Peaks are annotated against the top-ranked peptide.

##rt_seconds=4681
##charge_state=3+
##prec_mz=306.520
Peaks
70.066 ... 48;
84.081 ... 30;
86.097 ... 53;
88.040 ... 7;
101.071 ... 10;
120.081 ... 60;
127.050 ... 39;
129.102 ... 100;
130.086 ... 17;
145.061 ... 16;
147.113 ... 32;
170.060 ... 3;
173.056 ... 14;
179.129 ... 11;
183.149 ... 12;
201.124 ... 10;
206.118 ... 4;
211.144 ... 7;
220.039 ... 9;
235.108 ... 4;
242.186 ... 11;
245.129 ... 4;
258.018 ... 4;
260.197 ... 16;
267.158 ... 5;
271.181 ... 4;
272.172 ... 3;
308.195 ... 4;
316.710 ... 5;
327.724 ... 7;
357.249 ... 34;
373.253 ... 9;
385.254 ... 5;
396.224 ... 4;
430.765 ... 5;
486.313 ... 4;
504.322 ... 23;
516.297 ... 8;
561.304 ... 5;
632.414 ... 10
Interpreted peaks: y1 (147.11) | y2 (260.20) | y3 (357.25) | y3 2+ (179.13) | y4 (504.32) | y5 (632.41) | y5 2+ (316.71) | y6 2+ (373.25) | y7 2+ (430.77) | b2 (173.06) | b5 (561.30) | y1-H2O (129.10) | y1-NH3 (130.09) | y2-H2O (242.19) | y5-NH3 2+ (308.20) | b4-H2O (396.22) | a2 (145.06) | internal PL-CO (183.15) | internal PL (211.14) | internal FP (245.13) | P immonium (70.07) | K-NH3 immonium (84.08) | L/I immonium (86.10) | D immonium (88.04) | F immonium (120.08)
Candidate: GDLKFPLK, 0.99
PTMs: none
Formula: C44H72N10O11
Calculated mass: 916.5382 Da
Share of listed intensity explained: 82%
Backbone bonds with an ion: 7 of 7
Protein: NBAS subunit of NRZ tethering complex (NBAS, A2RRP1)
Protein positions: 964-971
Organism: Homo sapiens
Residues the ladder does not order: none

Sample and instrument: Biological source: Homo sapiens. Experimental condition: material: glioblastoma cell line cells. Frag. method: HCD.